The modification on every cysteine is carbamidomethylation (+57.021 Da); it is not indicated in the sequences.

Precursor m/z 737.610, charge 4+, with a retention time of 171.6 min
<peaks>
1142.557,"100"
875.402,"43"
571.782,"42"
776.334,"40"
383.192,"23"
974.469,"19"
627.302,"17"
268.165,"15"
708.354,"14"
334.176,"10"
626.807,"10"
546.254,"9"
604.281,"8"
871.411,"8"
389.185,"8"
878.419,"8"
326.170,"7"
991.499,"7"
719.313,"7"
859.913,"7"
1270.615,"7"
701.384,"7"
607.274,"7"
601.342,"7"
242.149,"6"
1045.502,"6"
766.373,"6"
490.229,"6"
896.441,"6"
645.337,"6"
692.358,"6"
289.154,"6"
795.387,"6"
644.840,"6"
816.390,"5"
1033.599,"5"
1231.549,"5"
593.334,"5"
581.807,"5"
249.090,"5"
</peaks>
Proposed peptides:
* GIYPAVDPLDSTSTM(+15.99)LQPAVVGDEHYR, probability 99%
Formula: C129H199N33O44S
Explained intensity: 77%
Cleavages seen: 13 of 26
Observed mass: 2946.411 Da
Order not shown by the fragments: G1-Y3, P4-V6, D7-T12, T14-M15, E24-R27
Assignments: internal-LQ (242.15), internal-TM(+15.99) (249.09), internal-PAV (268.17), internal-DPL (326.17), b3 (334.18), internal-PAVD (383.19), internal-M(+15.99)LQ (389.19), y10++ (571.78), b6 (601.34), y4 (604.28), y11-H2O++ (626.81), y11-NH3++ (627.30), y12++ (692.36), y5 (719.31), y6 (776.33), y14++ (816.39), y15++ (859.91), y7 (875.40), y8 (974.47), y9 (1045.50), y10 (1142.56), y11 (1270.62)

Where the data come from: Sample conditions: organism: Synechococcus; treatment: cyanophage infection. Protein cleavage by trypsin. Mass spectrometer Q Exactive, fragmentation HCD.